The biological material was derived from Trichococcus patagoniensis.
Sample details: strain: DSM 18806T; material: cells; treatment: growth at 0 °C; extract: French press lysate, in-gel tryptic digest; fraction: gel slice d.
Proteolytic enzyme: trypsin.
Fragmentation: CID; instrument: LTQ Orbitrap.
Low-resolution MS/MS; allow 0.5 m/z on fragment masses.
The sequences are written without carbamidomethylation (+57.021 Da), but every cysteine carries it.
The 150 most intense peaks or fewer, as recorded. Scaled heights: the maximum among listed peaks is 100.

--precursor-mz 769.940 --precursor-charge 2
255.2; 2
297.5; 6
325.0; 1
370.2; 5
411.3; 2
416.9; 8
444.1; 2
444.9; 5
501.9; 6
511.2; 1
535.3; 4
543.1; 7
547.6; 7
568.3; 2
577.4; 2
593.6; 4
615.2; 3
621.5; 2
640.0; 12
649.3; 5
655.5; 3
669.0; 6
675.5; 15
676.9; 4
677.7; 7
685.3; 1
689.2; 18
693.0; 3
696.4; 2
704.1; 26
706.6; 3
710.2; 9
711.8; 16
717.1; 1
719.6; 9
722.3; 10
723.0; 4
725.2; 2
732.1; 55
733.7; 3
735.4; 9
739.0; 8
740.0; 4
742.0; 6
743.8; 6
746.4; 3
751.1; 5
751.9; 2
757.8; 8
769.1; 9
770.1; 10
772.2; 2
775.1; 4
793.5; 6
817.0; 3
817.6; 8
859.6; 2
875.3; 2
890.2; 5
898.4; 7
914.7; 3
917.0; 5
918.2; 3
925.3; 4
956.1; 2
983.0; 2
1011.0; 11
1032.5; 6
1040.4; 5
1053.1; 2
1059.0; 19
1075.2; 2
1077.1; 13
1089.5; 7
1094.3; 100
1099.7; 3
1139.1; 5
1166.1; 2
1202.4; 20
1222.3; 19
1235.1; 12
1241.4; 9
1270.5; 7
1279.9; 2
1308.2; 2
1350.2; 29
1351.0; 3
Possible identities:
  LALFPFGAEIYKIG (prob. 99%)
Molecular formula: C77H115N15O18; Bond coverage: 8 of 13; Protein match: Uncharacterized membrane protein YccF (DUF307 family) (C8U37_10467, A0A2T5INR1); Position in protein: 109-122; Organism: Trichococcus patagoniensis; Observed mass: 1537.865 Da
Fragment ions:
m/z 444.9: b4
m/z 547.6: y10^2
m/z 677.7: y12^2
m/z 689.2: b6
m/z 704.1: y6-H2O or y13-H2O^2
m/z 722.3: y6
m/z 732.1: b13^2
m/z 746.4: b7
m/z 1094.3: y10
m/z 1222.3: b11
m/z 1241.4: y11